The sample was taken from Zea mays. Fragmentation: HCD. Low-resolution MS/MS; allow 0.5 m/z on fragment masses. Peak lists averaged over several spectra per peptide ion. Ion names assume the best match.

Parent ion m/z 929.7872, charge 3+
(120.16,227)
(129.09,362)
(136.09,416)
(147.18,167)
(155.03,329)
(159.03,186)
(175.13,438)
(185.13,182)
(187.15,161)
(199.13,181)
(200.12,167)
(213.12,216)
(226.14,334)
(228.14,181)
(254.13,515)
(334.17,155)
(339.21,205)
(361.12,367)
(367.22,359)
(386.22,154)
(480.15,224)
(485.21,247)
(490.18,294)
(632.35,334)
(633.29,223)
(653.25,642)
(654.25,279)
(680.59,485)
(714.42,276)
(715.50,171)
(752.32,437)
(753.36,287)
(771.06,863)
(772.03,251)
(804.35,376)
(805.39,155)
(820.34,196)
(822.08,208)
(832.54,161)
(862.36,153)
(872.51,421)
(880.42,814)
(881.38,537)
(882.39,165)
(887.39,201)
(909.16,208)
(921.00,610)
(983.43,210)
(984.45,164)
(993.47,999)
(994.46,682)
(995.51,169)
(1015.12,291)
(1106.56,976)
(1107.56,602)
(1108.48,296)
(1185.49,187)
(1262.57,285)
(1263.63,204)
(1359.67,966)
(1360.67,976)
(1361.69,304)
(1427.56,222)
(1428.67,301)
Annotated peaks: 175.13 y1 +R, 361.12 y3 +GE, 490.18 y4 +E, 653.25 y5 +Y, 752.32 y6 +V, 880.42 y7 +Q, 993.47 y8 +I, 1106.56 y9 +L, 1262.57 y11 +GV, 1359.67 y12 +P, 680.59 y12++, 386.22 b3 +KEQ, 485.21 b4 +V, 632.35 b5 +F, 820.34 b7 +ST, 983.43 b8 +Y, 1185.49 b10 +SD, 1428.67 b12 +NQ(+0.98), 862.36 y7-H2O, 832.54 b15-H2O++, 120.16 imm. F, 136.09 imm. Y, 654.25 y5 M+1, 881.38 y7 M+1, 994.46 y8 M+1, 1107.56 y9 M+1, 1263.63 y11 M+1, 1360.67 y12 M+1
Interpretation: KEQVFSTYSDNQ(+0.98)PGVLIQVYEGER, about even, 40%; alternatively KEQVFSTYSDNQPGVLIQ(+0.98)VYEGER, less likely, 35%; alternatively KEQVFSTYSDN(+0.98)QPGVLIQVYEGER, less likely, 25%
The doubt is over which residue is modified.
Taxon: Zea mays